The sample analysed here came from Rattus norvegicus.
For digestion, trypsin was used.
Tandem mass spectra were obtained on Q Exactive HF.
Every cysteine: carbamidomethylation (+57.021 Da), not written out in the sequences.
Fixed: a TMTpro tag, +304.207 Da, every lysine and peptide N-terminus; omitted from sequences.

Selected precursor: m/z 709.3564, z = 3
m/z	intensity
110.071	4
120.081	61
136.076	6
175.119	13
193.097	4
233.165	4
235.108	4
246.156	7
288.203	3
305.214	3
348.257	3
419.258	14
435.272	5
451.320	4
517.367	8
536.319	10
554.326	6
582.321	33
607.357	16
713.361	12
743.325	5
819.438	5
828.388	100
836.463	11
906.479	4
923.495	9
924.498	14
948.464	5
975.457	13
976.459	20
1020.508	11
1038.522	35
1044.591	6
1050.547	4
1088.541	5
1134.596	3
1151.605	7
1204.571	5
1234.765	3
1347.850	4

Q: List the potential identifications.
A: NYMDFLDSQTATFIR (prob. 99%)

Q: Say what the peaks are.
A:
- y1, 175.119
- y2, 288.203
- y3, 435.272
- y4, 536.319
- y5, 607.357
- y7, 836.463
- y8, 923.495
- y9, 1038.522
- y10, 1151.605
- b1, 419.258
- b2, 582.321
- b3, 713.361
- b4, 828.388
- b5, 975.457
- b6, 1088.541
- y7-NH3, 819.438
- y9-H2O, 1020.508
- a2, 554.326
- Imm-F, 120.081
- Imm-Y, 136.076
- cleaved tag, 305.214

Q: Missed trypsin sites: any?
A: None.

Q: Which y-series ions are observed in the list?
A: y1, y2, y3, y4, y5, y7, y8, y9 and y10.

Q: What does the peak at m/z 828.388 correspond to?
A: m/z 828.388, ion b4, the first 4 residues (NYMD), charge 1+.

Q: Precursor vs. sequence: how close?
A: A theoretical m/z of 709.3564 puts the error at -0.1 ppm.